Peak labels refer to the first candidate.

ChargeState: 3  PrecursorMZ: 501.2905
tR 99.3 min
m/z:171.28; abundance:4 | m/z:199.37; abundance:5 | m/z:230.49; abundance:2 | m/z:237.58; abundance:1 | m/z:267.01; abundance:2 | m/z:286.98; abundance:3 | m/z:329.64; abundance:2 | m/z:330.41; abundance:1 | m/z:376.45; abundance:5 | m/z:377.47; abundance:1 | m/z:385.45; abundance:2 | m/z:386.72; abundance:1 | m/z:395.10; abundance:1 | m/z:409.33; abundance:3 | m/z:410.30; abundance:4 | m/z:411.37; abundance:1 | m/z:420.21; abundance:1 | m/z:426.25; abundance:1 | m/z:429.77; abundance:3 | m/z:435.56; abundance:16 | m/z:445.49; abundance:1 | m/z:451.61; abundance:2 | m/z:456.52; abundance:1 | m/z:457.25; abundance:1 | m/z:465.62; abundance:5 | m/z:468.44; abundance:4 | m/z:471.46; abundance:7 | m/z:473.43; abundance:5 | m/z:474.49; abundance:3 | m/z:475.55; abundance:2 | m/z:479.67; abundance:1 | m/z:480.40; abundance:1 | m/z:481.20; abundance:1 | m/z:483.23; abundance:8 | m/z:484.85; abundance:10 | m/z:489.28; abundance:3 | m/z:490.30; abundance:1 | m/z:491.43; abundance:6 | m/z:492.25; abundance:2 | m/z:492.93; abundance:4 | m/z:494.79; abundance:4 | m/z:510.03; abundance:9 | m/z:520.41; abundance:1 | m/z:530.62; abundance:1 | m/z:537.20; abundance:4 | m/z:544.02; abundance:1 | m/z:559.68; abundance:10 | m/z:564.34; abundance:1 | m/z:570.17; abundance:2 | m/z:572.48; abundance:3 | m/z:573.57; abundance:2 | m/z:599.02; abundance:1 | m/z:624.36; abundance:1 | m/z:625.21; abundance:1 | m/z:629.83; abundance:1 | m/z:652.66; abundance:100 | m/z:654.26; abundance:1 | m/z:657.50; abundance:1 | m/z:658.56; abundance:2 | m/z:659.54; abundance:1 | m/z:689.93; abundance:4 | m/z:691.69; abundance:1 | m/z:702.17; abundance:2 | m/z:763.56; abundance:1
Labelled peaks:
m/z 510.03: y6(2+)
m/z 559.68: y7(2+)
m/z 652.66: y8(2+)
m/z 435.56: y8(3+)
m/z 702.17: y9(2+)
m/z 171.28: a2
Rank 1: VVWVEEIDK[+229.1629]R
P(correct): 45%
Close rivals: VVWVEELDK[+229.1629]R (45%)
The I/L forms fit the peaks equally well.
Observed mass: 1500.850 Da

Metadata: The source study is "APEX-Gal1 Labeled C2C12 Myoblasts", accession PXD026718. Sample species: Mus musculus. Sample details: strain: C2C12; material: myoblast cells; treatment: APEX-galectin-1 proximity labeling; extract: streptavidin enrichment of biotinylated proteins. Proteins were subjected to digestion with trypsin. Peptides were fragmented with CID and the spectra were recorded on Orbitrap Fusion. Fragment m/z values are accurate only to about 0.5.